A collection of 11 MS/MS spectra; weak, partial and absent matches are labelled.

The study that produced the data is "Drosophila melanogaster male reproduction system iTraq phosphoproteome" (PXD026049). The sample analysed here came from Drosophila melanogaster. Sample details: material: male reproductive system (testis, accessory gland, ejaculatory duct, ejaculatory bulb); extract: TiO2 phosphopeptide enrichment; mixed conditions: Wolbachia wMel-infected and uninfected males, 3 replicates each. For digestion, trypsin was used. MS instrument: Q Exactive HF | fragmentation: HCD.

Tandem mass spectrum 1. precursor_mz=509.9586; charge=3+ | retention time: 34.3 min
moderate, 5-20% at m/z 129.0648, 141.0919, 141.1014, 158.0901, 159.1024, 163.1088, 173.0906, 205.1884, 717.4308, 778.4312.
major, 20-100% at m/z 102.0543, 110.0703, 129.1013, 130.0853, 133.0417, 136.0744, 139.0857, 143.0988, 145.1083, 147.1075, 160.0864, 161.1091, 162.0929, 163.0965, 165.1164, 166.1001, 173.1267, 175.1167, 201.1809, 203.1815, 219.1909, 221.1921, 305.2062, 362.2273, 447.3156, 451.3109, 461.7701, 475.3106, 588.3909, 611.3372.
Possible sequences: {"[iTRAQ8plex]-GLIEAEC[Carbamidomethyl]K[iTRAQ8plex]": "90%"}
Formula: C52[13C]14H114N16[15N]2O20S
Matched intensity: 33%
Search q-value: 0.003
Peak annotations: {"imm E": 102.0543, "imm C(cam)": 133.0417, "whole tag": 305.2062, "b1": 362.2273, "a2": 447.3156, "y1": 451.3109, "b2": 475.3106, "b3": 588.3909, "y2": 611.3372, "b4": 717.4308}

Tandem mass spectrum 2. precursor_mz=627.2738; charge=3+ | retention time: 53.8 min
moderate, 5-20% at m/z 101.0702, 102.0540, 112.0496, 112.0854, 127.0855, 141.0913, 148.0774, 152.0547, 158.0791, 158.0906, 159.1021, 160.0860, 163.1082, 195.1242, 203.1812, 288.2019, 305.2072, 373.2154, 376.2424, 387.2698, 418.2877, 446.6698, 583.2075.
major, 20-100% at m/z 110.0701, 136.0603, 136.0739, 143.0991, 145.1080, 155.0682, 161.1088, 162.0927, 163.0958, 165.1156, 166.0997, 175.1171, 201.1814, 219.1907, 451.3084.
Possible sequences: none found

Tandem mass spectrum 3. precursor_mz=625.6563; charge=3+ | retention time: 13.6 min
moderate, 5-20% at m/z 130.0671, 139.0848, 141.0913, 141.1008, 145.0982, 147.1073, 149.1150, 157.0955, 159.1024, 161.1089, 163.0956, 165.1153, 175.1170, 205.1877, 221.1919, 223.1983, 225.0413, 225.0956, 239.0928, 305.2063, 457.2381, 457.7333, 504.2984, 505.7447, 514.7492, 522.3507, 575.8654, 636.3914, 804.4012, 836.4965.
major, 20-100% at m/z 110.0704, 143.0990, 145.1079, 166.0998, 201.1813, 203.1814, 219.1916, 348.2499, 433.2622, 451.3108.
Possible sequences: {"[iTRAQ8plex]-QAS[Phospho]GSSHSLNAK[iTRAQ8plex]": "20%", "[iTRAQ8plex]-QASGSS[Phospho]HSLNAK[iTRAQ8plex]": "15%", "[iTRAQ8plex]-QASGS[Phospho]SHSLNAK[iTRAQ8plex]": "15%", "[iTRAQ8plex]-QASGSSHS[Phospho]LNAK[iTRAQ8plex]": "10%"}
The site of the modification is ambiguous.
Peak annotations (first sequence): {"imm H": 110.0704, "y1": 451.3108, "b2": 504.2984, "b8-H3PO4²⁺": 514.7492, "y2": 522.3507, "y3": 636.3914, "b6-H3PO4": 804.4012}

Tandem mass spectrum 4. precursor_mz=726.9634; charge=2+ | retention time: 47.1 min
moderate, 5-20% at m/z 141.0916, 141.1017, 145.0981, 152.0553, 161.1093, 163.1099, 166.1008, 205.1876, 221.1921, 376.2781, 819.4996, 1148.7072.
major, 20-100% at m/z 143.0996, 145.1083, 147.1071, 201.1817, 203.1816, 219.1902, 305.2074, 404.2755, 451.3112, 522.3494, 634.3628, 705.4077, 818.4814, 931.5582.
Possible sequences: {"[iTRAQ8plex]-VTEALIAK[iTRAQ8plex]": "95%"}
Formula: C52[13C]14H117N15[15N]2O18
Matched intensity: 45%
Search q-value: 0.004
Peak annotations: {"whole tag": 305.2074, "a1": 376.2781, "b1": 404.2755, "y1": 451.3112, "y2": 522.3494, "b3": 634.3628, "b4": 705.4077, "b5": 818.4814, "b6": 931.5582}

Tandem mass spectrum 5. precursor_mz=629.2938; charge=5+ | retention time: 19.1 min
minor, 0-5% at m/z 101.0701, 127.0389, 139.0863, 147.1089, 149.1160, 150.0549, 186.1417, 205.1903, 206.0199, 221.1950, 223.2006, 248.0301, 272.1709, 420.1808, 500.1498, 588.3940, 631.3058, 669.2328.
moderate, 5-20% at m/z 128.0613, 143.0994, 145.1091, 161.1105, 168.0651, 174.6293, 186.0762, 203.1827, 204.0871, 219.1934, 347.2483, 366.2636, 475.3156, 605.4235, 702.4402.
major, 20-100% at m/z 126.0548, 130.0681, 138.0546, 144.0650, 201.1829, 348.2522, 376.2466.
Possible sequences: none found

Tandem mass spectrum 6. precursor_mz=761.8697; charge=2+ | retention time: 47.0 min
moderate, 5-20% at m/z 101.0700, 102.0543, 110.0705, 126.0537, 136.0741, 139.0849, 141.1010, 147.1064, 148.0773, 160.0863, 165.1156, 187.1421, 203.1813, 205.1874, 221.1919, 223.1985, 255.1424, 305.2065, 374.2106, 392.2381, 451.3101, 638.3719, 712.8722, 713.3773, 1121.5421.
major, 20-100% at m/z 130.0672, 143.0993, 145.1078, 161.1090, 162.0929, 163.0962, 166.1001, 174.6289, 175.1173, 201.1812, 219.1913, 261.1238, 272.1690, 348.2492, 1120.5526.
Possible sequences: {"[iTRAQ8plex]-SFVFNAGGS[Phospho]PR": "40%"}
Peak annotations: {"y1": 175.1173, "y2-NH3": 255.1424, "y2": 272.1690, "b1": 392.2381, "b3": 638.3719, "precursor-H3PO4²⁺": 712.8722, "precursor-H3PO4²⁺+i": 713.3773}

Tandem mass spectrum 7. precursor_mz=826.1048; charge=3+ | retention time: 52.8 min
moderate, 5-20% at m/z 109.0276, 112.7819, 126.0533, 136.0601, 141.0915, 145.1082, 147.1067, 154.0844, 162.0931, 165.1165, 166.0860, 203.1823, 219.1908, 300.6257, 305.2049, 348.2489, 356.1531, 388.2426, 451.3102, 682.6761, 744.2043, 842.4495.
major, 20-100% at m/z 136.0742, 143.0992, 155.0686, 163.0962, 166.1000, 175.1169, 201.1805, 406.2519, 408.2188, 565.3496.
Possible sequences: no peptide assigned

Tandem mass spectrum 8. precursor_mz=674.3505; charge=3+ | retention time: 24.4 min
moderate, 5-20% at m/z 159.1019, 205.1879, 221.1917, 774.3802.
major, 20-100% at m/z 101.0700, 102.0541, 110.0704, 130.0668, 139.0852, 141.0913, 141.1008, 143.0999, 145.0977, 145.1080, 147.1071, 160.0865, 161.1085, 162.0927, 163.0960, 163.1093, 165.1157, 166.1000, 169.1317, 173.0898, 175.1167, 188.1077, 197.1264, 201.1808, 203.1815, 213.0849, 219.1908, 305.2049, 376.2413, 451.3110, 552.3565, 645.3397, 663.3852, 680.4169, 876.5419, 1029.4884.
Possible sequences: {"[iTRAQ8plex]-AES[Phospho]AETATPVQTK[iTRAQ8plex]": "70%"}
Peak annotations: {"imm Q": 101.0700, "imm E": 102.0541, "y1": 451.3110, "y2": 552.3565, "b4-H3PO4": 645.3397, "y3-NH3": 663.3852, "y3": 680.4169, "b5-H3PO4": 774.3802, "y5": 876.5419}

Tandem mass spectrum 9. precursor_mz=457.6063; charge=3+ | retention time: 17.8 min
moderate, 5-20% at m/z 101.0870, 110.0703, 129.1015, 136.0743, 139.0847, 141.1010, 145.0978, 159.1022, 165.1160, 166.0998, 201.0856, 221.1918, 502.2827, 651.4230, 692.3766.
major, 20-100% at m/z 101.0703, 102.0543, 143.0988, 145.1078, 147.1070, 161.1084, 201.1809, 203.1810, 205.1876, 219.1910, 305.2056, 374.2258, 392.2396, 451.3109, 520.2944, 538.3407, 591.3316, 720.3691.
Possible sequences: {"[iTRAQ8plex]-SQAEISK[iTRAQ8plex]": "95%"}
Formula: C45[13C]14H103N15[15N]2O19
Matched intensity: 50%
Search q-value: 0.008
Peak annotations: {"imm Q": 101.0703, "imm E": 102.0543, "whole tag": 305.2056, "b1": 392.2396, "y1": 451.3109, "b2-H2O": 502.2827, "b2": 520.2944, "y2": 538.3407, "b3": 591.3316, "y3": 651.4230, "a4": 692.3766, "b4": 720.3691}

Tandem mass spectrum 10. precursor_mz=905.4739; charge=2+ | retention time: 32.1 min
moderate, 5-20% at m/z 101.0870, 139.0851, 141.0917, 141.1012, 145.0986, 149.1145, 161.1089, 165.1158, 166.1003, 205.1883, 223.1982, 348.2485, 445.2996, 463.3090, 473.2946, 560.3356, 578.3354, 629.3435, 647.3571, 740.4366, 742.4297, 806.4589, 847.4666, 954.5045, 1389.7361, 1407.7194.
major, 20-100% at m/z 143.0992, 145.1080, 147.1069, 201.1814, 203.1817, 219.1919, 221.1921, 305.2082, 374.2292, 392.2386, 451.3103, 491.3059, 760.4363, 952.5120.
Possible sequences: {"[iTRAQ8plex]-SVSS[Phospho]LPDSTTK[iTRAQ8plex]": "95%"}
Formula: C60[13C]14H129N18[15N]2O29P
Matched intensity: 32%
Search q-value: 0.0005
Peak annotations: {"whole tag": 305.2082, "b1": 392.2386, "y1": 451.3103, "a2": 463.3090, "b2-H2O": 473.2946, "b2": 491.3059, "b3": 578.3354, "b4-H3PO4": 647.3571, "y4": 740.4366, "b5-H3PO4": 760.4363, "y6": 952.5120}

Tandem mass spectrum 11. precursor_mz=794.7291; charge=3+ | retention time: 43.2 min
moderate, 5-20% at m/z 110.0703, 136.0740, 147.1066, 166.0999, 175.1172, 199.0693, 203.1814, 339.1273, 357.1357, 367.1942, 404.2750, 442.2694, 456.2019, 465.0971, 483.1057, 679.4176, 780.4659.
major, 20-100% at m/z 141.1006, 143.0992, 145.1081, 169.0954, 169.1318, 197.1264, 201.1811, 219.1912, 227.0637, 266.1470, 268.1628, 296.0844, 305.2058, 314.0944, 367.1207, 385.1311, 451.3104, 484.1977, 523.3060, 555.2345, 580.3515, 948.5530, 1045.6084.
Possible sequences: {"[Acetyl]-S[Phospho]DSAVATSASPVAAPPATVEK[iTRAQ8plex]": "65%", "[Acetyl]-SDS[Phospho]AVATSASPVAAPPATVEK[iTRAQ8plex]": "35%"}
The site of the modification is ambiguous.
Peak annotations (first sequence): {"AP-CO internal": 141.1006, "AP internal": 169.0954, "PV-CO internal": 169.1318, "PV internal": 197.1264, "b2-H3PO4": 227.0637, "APP internal": 266.1470, "PVA internal": 268.1628, "whole tag": 305.2058, "b3-H3PO4": 314.0944, "PPAT internal": 367.1942, "b4-H3PO4": 385.1311, "y1": 451.3104, "b4-H2O": 465.0971, "b4": 483.1057, "b5-H3PO4": 484.1977, "y7²⁺": 523.3060, "b6-H3PO4": 555.2345, "y2": 580.3515, "y3": 679.4176, "y4": 780.4659, "y6": 948.5530, "y7": 1045.6084}